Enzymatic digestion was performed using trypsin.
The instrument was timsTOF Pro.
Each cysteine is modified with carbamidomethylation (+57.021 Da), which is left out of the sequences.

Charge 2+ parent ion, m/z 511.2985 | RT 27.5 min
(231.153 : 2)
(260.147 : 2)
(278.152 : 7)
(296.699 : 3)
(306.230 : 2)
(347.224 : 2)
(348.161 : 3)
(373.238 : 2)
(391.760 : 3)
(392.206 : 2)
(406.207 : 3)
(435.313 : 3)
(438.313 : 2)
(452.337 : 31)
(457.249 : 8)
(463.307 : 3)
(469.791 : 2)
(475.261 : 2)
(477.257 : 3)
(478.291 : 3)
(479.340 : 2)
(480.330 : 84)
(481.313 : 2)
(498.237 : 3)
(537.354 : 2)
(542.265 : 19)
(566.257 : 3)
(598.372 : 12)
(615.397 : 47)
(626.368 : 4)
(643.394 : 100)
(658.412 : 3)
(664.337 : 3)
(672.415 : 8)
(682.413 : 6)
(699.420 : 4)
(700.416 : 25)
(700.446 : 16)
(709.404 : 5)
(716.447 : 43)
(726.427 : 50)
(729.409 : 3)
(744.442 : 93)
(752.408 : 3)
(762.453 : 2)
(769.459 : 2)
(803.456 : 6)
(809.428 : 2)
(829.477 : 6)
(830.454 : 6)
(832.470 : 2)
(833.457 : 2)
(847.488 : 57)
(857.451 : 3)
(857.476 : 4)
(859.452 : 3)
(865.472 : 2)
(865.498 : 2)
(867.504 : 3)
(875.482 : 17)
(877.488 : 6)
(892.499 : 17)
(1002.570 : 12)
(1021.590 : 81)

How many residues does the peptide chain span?
Residue count: 8.

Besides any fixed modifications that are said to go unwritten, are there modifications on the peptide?
The answer is no.

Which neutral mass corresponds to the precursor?
Multiplying (m/z − 1.00728) by 2 gives a neutral mass of 1020.582 Da.

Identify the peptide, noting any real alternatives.
- RLPIYTMK: 99%

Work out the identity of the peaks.
278.152 is y2 | 452.337 is a4 | 463.307 is b4-NH3 | 480.330 is b4 | 542.265 is y4 | 615.397 is a5 | 626.368 is b5-NH3 | 643.394 is b5 | 716.447 is a6 | 726.427 is b6-H2O | 744.442 is b6 | 752.408 is y6 | 847.488 is a7 | 857.476 is b7-H2O | 875.482 is b7 | 1021.590 is parent

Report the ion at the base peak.
m/z 643.394 represents b5, namely the first 5 residues (RLPIY), charge 1+.

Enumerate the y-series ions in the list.
y2, y4 and y6.